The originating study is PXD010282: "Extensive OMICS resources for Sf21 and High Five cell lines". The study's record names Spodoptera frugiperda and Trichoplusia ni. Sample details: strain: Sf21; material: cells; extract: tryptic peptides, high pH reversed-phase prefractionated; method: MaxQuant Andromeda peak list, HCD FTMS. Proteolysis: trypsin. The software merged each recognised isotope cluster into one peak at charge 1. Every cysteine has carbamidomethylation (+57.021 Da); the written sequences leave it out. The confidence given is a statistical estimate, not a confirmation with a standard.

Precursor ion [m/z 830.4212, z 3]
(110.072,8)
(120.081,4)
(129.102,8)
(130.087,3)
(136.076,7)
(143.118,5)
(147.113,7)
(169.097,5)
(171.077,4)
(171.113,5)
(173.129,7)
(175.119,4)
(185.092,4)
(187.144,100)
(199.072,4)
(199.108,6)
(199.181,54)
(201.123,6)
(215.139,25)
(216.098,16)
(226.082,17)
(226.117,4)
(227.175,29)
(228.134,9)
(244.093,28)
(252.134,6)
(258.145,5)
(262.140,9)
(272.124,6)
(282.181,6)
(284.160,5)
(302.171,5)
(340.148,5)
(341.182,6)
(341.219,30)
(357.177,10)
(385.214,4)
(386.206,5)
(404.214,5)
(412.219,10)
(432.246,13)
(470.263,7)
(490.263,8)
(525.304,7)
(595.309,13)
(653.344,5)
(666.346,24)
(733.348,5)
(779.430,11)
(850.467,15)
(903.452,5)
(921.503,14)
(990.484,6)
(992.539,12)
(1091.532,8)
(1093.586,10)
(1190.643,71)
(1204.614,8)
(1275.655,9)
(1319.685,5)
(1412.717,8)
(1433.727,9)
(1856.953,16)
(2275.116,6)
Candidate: TLSTTEPALYHALTSGLNESQQK
Confidence in the match: secure, 99%
Chemical formula: C107H173N29O39; Theoretical neutral mass: 2488.2445 Da; Mass error: -1.1 ppm; Bonds covered: 12 of 22; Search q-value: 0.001; Observed mass: 2488.242 Da; Peptide ends: one end was not made by the enzyme
Peak labels:
- imm(H), 110.072
- y1-H2O, 129.102
- y1-NH3, 130.087
- imm(Y), 136.076
- y1, 147.113
- a2, 187.144
- b2, 215.139
- y2-NH3, 258.145
- internal PAL, 282.181
- b3-H2O, 284.160
- b3, 302.171
- internal LNE, 357.177
- y3-NH3, 386.206
- y4, 490.263
- internal PALYHA, 653.344
- y6, 733.348
- y8, 903.452
- y9, 990.484
- y10, 1091.532
- y11, 1204.614
- y12, 1275.655
- y13, 1412.717
- y17, 1856.953
- y21, 2275.116